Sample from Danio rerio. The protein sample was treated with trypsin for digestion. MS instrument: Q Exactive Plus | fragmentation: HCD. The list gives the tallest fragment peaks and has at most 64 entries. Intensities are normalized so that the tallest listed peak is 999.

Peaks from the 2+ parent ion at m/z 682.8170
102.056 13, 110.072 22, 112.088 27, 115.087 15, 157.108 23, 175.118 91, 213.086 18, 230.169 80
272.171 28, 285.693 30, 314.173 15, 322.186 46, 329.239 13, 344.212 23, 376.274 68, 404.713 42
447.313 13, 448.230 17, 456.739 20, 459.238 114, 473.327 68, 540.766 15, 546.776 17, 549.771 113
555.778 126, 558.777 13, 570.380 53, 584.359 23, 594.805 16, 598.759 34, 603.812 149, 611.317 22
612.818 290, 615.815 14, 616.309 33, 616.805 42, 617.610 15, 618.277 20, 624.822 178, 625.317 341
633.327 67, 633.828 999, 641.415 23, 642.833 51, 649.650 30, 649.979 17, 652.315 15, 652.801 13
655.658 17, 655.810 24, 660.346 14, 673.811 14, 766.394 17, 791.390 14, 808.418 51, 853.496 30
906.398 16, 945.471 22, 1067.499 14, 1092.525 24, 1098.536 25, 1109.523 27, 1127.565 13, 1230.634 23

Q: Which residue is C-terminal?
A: Arginine (R).

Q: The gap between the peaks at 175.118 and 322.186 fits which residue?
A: The distance between the peaks is 147.068, which fits the residue mass of phenylalanine (F), 147.068.

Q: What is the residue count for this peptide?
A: The peptide has 9 residues.

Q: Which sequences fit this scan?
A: (+229.16)-NDGFRGS(+79.97)FR
Confidence: confident

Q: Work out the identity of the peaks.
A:
  175.118 y1
  322.186 y2
  906.398 y7
  344.212 b1
  459.238 b2
  157.108 y1-H2O
  448.230 y4-H3PO4
  808.418 y7-H3PO4
  404.713 y7-H3PO4++
  945.471 b7-H3PO4
  546.776 b8-H3PO4++
  633.828 parent-H3PO4++
  673.811 parent-H2O++
  112.088 Imm-R-NH3
  230.169 intact tag

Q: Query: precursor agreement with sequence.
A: The expected m/z is 682.8191, making the error -3.1 ppm.

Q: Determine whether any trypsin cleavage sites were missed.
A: Missed after R5; count 1.

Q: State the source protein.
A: Proline-rich Gla (G-carboxyglutamic acid) 4 (transmembrane) (prrg4, Q568L1), residues 140 to 148.

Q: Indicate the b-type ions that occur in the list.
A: b1 and b2.